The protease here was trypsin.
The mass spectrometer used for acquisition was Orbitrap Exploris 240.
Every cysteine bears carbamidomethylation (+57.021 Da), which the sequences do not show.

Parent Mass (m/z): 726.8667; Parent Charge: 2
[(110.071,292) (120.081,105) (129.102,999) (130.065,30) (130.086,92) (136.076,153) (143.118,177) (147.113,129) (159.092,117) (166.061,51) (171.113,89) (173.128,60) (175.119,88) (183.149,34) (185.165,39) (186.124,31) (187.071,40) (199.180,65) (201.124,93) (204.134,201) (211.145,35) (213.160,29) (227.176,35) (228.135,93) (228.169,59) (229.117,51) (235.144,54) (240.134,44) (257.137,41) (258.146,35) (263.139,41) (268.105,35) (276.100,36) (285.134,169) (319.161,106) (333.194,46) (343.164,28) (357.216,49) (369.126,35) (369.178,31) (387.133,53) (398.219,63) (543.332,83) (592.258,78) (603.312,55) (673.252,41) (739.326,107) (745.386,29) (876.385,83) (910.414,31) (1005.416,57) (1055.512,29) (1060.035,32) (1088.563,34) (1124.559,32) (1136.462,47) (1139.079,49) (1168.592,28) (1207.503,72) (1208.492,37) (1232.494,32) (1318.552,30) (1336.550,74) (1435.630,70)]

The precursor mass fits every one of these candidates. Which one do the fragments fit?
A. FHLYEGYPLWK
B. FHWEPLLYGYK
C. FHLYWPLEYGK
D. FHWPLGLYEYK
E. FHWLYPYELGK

A: FHLYEGYPLWK.

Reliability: confident
Fragment ions: {"imm H": 110.071, "imm F": 120.081, "y1-H2O": 129.102, "y1-NH3": 130.086, "imm Y": 136.076, "y1": 147.113, "imm W": 159.092, "a2": 257.137, "b2": 285.134, "y2": 333.194, "b3": 398.219, "y4": 543.332, "b7": 910.414, "y8": 1055.512, "y9": 1168.592}